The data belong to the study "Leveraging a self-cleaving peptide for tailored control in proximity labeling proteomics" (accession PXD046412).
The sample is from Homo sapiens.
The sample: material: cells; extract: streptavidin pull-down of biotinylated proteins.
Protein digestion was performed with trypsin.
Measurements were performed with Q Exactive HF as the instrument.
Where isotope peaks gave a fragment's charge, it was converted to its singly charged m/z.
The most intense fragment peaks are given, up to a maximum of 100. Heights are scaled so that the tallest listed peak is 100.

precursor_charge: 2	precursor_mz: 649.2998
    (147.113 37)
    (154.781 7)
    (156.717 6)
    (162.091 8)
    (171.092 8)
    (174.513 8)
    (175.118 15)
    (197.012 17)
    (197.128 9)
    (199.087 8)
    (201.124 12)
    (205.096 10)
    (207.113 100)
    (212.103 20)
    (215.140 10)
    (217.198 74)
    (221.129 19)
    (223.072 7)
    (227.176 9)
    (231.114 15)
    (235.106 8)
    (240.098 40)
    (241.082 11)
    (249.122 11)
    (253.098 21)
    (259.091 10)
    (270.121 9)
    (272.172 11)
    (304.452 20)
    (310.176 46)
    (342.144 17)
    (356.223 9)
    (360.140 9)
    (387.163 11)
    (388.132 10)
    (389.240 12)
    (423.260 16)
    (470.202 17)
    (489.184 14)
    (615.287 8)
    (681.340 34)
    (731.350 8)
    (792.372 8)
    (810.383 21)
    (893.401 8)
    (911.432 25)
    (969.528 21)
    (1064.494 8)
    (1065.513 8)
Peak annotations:
  147.113 y1
  310.176 y2
  423.260 y3
  681.340 y5
  810.383 y6
  911.432 y7
  240.098 b2
  387.163 b3
  792.372 y6-H2O
  223.072 b2-NH3
  470.202 b4-H2O
  212.103 a2
  360.140 internal TEE
  388.132 internal EEE
  489.184 internal TEEE
Top candidate: (-17.03)-QQFTEEEIYK, very high, 99%
Formula: C59H84N12O21
Calculated monoisotopic mass: 1296.5874 Da
Precursor error: -1.8 ppm
Intensity explained: 37%
Cleavages seen: 7 of 9
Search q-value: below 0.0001
Source protein: RNA polymerase II-associated factor 1 homolog (PAF1, Q8N7H5)